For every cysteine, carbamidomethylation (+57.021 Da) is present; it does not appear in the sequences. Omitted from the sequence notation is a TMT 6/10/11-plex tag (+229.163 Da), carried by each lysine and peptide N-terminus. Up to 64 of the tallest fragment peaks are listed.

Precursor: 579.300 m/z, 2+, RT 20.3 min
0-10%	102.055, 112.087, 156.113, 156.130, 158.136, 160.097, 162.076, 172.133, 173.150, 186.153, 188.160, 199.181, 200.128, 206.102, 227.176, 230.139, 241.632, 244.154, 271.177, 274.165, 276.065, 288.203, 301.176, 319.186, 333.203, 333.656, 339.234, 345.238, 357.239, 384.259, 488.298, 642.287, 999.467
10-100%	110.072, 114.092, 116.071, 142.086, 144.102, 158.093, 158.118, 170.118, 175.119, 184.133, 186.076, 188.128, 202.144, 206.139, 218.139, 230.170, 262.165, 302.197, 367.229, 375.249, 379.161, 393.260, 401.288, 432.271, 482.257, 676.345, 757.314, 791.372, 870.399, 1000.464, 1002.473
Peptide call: HDCDLLR
How sure: 0.99
Modified residues: only the fixed ones; Formula: C45[13C]4H81N14[15N]O15S; Theoretical neutral mass: 1156.5862 Da; Cleavages seen: 6 of 6; Precursor neutral mass: 1156.585 Da
Identified fragments: 175.119 (y1) | 230.170 (whole tag) | 401.288 (y3) | 757.314 (b4) | 379.161 (b4++) | 676.345 (y5) | 482.257 (b2) | 158.093 (y1-NH3) | 367.229 (b1) | 110.072 (imm(H)) | 870.399 (b5) | 791.372 (y6) | 271.177 (y2-NH3) | 112.087 (imm(R-NH3)) | 339.234 (a1) | 642.287 (b3) | 384.259 (y3-NH3) | 288.203 (y2)

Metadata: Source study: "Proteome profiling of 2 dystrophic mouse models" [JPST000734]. The sample was taken from Mus musculus. The sample: strain: C57BL/6 background; material: tibialis anterior muscle; health: mixed: healthy and Duchenne muscular dystrophy models; multiplexed genotypes: wild type, mdx, mdx52 (3 mice each); fraction: IEF fraction 66. The enzyme used for digestion was trypsin. Acquired on Q Exactive with HCD.